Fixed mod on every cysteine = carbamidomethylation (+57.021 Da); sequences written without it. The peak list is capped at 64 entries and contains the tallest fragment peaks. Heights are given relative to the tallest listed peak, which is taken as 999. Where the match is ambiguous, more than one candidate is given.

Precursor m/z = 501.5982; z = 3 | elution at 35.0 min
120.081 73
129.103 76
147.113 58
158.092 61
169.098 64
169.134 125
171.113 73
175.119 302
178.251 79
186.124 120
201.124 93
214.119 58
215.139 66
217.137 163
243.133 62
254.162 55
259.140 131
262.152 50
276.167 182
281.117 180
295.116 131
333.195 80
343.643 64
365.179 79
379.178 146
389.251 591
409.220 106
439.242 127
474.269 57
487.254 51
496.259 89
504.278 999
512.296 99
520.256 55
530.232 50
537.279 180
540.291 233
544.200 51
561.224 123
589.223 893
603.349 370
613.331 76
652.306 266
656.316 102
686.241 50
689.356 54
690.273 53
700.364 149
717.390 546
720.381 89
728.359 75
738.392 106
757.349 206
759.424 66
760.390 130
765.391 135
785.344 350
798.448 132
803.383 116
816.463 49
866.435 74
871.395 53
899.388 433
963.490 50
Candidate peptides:
1. RPGQTPTLDQFSR (99%)
Formula: C64H103N21O21
Mass error: +6.0 ppm
Share of listed intensity explained: 22%
Observed mass: 1501.773 Da
Peak annotations: 120.081: imm(F), 158.092: y1-NH3, 175.119: y1, 254.162: b2, 262.152: y2, 409.220: y3, 439.242: b4, 512.296: a5, 520.256: y4-NH3, 537.279: y4, 540.291: b5, 652.306: y5, 656.316: b12-NH3++, 720.381: b7-H2O, 738.392: b7, 765.391: y6, 866.435: y7, 963.490: y8

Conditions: The biological source of the sample is Moorella thermoacetica ATCC 39073. Experimental condition: strain: ATCC 39073. The protein sample was treated with trypsin for digestion. The measurements used Orbitrap Fusion Lumos as the mass spectrometer and HCD for fragmentation.